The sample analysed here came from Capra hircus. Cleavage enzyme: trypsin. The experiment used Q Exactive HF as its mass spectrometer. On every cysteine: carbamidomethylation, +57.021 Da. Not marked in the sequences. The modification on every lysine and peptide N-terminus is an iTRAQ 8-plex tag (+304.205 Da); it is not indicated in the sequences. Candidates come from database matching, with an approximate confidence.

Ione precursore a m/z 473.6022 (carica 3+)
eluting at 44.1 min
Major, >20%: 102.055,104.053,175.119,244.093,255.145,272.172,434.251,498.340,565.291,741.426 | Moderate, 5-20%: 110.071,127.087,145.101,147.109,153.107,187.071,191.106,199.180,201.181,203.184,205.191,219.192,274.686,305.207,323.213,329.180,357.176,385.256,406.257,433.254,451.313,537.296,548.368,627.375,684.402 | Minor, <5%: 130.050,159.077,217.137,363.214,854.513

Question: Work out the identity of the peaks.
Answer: 102.06 (imm(E)) | 104.05 (imm(M)) | 159.08 (internal GE-28) | 175.12 (y1) | 187.07 (internal GE) | 244.09 (internal GGE) | 255.15 (y2-17) | 272.17 (y2) | 357.18 (internal LGGE) | 385.26 (y3) | 406.26 (a1) | 434.25 (b1) | 498.34 (y4) | 537.30 (a2) | 565.29 (b2) | 627.38 (y5) | 684.40 (y6) | 741.43 (y7) | 854.51 (y8)

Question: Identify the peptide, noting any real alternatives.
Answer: EMLGGEIIPR
Reliability: high

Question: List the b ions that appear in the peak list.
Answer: b1 and b2.

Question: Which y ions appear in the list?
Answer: y1, y2, y3, y4, y5, y6, y7 and y8.

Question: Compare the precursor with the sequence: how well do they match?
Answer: Calc. m/z 473.6041, error -4.1 ppm.

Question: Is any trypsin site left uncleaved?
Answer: None were missed.